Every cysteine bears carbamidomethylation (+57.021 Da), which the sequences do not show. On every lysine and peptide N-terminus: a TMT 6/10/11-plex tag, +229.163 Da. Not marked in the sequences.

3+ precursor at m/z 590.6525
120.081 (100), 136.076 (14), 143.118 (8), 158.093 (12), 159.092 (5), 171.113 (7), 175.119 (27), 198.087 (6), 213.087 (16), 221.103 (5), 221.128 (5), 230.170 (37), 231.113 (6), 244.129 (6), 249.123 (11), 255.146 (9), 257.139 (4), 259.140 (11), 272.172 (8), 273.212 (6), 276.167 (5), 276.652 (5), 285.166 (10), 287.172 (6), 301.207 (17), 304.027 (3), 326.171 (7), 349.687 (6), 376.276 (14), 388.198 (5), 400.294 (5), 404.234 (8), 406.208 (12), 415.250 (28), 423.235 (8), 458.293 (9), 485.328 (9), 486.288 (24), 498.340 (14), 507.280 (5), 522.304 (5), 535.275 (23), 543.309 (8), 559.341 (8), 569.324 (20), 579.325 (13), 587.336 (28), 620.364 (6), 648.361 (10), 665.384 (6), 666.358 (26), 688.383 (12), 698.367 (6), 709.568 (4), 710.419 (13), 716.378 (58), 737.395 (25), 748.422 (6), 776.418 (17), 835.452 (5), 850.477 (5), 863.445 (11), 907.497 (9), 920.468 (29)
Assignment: ANATEFGLASGVFTR
Assignment confidence: almost certain
Mods: only the fixed ones; Formula: C76[13C]4H125N20[15N]O24; Theoretical neutral mass: 1768.9311 Da; Precursor error: +2.6 ppm; Intensity explained: 70%; Bond coverage: 14 of 14; Protein match: Cytosolic 10-formyltetrahydrofolate dehydrogenase (Aldh1l1, Q8R0Y6); Species: Mus musculus; Neutral mass: 1768.936 Da; Order taken from the database: none
Peak identities:
175.119	y1+
276.167	y2+
423.235	y3+
522.304	y4+
579.325	y5+
666.358	y6+
737.395	y7+
850.477	y8+
907.497	y9+
301.207	b1+
415.250	b2+
486.288	b3+
587.336	b4+
716.378	b5+
863.445	b6+
920.468	b7+
158.093	y1-NH3+
259.140	y2-NH3+
406.208	y3-NH3+
569.324	b4-H2O+
698.367	b5-H2O+
273.212	a1+
458.293	a3+
559.341	a4+
688.383	a5+
835.452	a6+
143.118	internal-GL-CO
171.113	internal-GL
221.128	internal-FT-CO
231.113	internal-FT-H2O
244.129	internal-SGV
249.123	internal-FT
120.081	imm F
230.170	whole tag

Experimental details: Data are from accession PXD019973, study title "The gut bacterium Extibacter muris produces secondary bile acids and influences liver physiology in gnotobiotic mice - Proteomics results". Organism of origin: Mus musculus. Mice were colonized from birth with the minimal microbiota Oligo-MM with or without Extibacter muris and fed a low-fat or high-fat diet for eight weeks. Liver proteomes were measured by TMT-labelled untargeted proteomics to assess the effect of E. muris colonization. Recorded for this sample: material: liver. Proteins were digested with trypsin. Spectra from Q Exactive HF.